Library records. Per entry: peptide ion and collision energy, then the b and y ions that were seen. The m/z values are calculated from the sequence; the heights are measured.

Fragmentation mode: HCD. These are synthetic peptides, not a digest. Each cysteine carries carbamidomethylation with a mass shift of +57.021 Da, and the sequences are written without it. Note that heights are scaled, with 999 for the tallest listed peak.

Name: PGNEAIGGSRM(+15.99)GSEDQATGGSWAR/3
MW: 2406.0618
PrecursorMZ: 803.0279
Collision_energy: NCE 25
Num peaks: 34
155.08 94 b2
175.12 38 y1
269.12 166 b3
398.17 329 b4
432.24 14 y3
469.20 327 b5
519.27 19 y4
543.75 15 b11²⁺
572.26 16 b12²⁺
576.29 47 y5
582.29 284 b6
615.78 29 b13²⁺
633.31 170 y6
639.31 39 b7
680.30 72 b14²⁺
734.36 293 y7
737.82 260 b15²⁺
783.36 24 b9
801.84 140 b16²⁺
805.40 213 y8
812.86 38 y15²⁺
837.36 175 b17²⁺
856.38 43 y16²⁺
884.89 166 y17²⁺
887.89 67 b18²⁺
913.40 999 y18²⁺
933.45 166 y9
939.46 31 b10
969.94 489 y19²⁺
1005.46 370 y20²⁺
1048.48 43 y10
1069.98 83 y21²⁺
1127.00 82 y22²⁺
1155.51 131 y23²⁺

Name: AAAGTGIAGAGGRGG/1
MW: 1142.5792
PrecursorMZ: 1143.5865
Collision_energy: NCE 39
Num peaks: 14
143.08 409 b2
271.14 568 b4
289.16 182 y3
403.20 525 y5
429.21 999 b6
474.24 366 y6
531.26 615 y7
542.29 402 b7
602.30 417 y8
670.35 171 b9
715.38 257 y9
772.41 533 y10
930.48 232 y12
1011.53 305 b13

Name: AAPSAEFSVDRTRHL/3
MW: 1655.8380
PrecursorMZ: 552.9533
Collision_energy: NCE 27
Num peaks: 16
132.10 16 y1
143.08 169 b2
240.13 12 b3
269.16 14 y2
327.17 7 b4
341.71 39 y5²⁺
398.20 3 b5
448.76 4 y7²⁺
492.27 23 y8²⁺
565.81 91 y9²⁺
630.33 121 y10²⁺
665.85 373 y11²⁺
682.41 13 y5
709.36 693 y12²⁺
757.89 999 y13²⁺
793.41 14 y14²⁺

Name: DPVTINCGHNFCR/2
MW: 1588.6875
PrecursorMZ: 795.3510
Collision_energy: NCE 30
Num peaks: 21
175.12 72 y1
213.09 304 b2
312.16 282 b3
335.15 76 y2
413.20 283 b4
482.22 97 y3
526.29 29 b5
532.71 168 y8²⁺
589.25 131 y9²⁺
596.26 211 y4
639.78 427 y10²⁺
689.31 71 y11²⁺
733.32 146 y5
737.84 600 y12²⁺
790.34 319 y6
950.37 380 y7
994.44 23 b9
1064.41 999 y8
1177.50 442 y9
1278.55 664 y10
1377.61 100 y11

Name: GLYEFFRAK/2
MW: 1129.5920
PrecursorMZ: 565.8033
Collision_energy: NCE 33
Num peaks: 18
147.11 40 y1
171.11 140 b2
218.15 40 y2
261.16 9 y4²⁺
334.18 141 b3
334.70 26 y5²⁺
374.25 99 y3
399.22 44 y6²⁺
463.22 38 b4
480.75 427 y7²⁺
521.32 315 y4
537.29 47 y8²⁺
610.29 10 b5
668.39 999 y5
797.43 941 y6
913.46 37 b7
960.49 800 y7
984.49 20 b8

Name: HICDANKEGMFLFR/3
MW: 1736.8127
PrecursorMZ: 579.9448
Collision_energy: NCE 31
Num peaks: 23
175.12 469 y1
218.14 63 y3²⁺
251.15 474 b2
322.19 85 y2
411.18 60 b3
435.27 127 y3
484.72 149 b8²⁺
514.27 255 y8²⁺
526.21 195 b4
571.29 189 y9²⁺
582.34 350 y4
597.24 208 b5
606.81 115 y10²⁺
664.33 109 y11²⁺
711.29 198 b6
713.38 148 y5
744.34 483 y12²⁺
770.40 999 y6
800.88 178 y13²⁺
839.38 48 b7
899.44 615 y7
1027.54 86 y8
1141.58 40 y9